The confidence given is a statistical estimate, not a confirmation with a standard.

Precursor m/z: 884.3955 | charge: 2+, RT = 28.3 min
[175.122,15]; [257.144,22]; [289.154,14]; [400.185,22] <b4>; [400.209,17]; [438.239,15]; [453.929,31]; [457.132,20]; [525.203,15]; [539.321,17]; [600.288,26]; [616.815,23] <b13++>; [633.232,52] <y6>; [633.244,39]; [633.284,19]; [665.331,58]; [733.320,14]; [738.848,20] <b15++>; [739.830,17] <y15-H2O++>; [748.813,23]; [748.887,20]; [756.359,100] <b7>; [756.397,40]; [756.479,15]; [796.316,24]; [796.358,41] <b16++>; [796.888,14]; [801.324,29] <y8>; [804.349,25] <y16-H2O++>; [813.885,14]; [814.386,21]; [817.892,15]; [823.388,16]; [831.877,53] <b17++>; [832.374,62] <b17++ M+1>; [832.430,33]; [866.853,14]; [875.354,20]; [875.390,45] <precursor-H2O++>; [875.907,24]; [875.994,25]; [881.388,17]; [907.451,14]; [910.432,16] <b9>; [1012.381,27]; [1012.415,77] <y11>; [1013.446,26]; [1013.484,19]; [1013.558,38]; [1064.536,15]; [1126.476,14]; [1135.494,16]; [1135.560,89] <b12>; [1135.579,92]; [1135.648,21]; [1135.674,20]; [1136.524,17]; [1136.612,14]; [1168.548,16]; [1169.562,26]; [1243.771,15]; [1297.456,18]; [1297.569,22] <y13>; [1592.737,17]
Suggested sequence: AAEQAERPGGPAPDEDAS (almost certain)
Calculated mass: 1766.7707 Da
Mass error: +3.2 ppm
Explained intensity: 39%
Organism: Mycolicibacterium smegmatis
Residues whose order the peaks leave open: A1-Q4, E6-R7, P8-G9, P11-A12, D14-E15

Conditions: Source species: Mycolicibacterium smegmatis MKD8. Sample details: material: cell lysate; genotype: N-terminally truncated FtsK-HaloTag (sFtsK-HT); time: exponential phase (OD600 about 0.8); extract: HaloTag affinity pull-down, on-bead tryptic digest. Proteins were subjected to digestion with trypsin. Acquisition was done on Synapt XS.